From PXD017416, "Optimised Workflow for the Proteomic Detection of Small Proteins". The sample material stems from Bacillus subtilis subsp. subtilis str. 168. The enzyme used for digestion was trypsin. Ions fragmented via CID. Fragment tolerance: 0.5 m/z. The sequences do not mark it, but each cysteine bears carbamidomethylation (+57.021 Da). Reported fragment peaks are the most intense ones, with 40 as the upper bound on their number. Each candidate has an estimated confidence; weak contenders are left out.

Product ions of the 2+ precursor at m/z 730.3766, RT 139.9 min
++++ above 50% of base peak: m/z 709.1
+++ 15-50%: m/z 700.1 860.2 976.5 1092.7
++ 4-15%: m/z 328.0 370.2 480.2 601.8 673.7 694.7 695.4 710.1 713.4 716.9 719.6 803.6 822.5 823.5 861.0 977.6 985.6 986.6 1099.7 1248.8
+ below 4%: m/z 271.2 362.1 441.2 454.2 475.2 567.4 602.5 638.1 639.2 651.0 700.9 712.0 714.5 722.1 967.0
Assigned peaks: 480.2 = y4; 694.7 = y6 +TI; 822.5 = y7 +Q; 985.6 = y8 +Y; 362.1 = b3 +DFV; 475.2 = b4 +L; 1099.7 = a9
Interpretation: DFVLYQTIFGEK, 90%
Elemental formula: C70H102N14O20
Calculated monoisotopic mass: 1458.7395 Da
Share of listed intensity explained: 9%
Cleavages seen: 5 of 11
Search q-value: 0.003
Taxon: Bacillus subtilis
Order taken from the database: D1-V3, T7-I8, F9-K12